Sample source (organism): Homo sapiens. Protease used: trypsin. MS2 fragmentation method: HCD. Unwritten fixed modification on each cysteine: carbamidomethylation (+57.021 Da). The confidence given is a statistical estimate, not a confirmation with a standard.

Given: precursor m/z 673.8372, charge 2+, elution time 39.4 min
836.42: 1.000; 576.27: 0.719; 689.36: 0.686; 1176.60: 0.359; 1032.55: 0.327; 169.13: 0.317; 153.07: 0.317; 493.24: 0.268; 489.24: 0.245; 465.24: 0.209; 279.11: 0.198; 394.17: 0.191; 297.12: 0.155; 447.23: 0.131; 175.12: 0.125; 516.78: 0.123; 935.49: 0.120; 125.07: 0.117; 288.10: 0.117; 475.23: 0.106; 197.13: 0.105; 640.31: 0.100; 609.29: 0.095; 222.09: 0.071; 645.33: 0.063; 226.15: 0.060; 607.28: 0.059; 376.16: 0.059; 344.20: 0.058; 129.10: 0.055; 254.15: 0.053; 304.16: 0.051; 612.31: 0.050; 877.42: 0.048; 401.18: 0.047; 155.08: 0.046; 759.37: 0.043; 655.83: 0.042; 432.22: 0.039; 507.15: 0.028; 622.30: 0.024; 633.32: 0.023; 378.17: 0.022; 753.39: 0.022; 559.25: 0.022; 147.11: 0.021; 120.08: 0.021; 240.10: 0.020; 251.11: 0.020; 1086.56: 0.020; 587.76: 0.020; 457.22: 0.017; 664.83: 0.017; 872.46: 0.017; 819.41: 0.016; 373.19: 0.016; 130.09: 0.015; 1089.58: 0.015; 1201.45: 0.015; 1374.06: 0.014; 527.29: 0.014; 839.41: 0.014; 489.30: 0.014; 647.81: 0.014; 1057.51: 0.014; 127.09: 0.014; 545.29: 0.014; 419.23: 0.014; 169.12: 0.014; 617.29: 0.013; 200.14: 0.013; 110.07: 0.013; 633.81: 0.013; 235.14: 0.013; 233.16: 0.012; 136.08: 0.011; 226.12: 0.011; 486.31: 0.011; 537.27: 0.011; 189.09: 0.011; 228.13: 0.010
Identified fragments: {"immonium F": 120.08, "int. GP-CO": 127.09, "b2-H2O": 153.07, "int. GP": 155.08, "int. PV-CO": 169.13, "y1": 175.12, "int. PV": 197.13, "b3-H2O": 240.10, "int. GPV": 254.15, "b4-H2O": 297.12, "y2": 304.16, "int. PVF": 344.20, "b5-H2O": 394.17, "y3": 432.22, "y4": 489.24, "b6-H2O": 493.24, "y9(2+)": 516.78, "y10(2+)": 545.29, "y5-NH3": 559.25, "y5": 576.27, "b7-H2O": 640.31, "parent-H2O(2+)": 664.83, "y6": 689.36, "b8-H2O": 753.39, "y7-NH3": 819.41, "y7": 836.42, "y8": 935.49, "y9": 1032.55, "y10": 1089.58, "y11": 1176.60}
First choice: (ac)-AGSGPVFLSGQER
ID confidence: 99%
Lower-ranked matches: none in contention
PTMs: acetylation on the N-terminus
Formula: C58H91N17O20
Monoisotopic mass: 1345.6626 Da
Mass error: -2.1 ppm
Intensity explained: 73%
Organism: Homo sapiens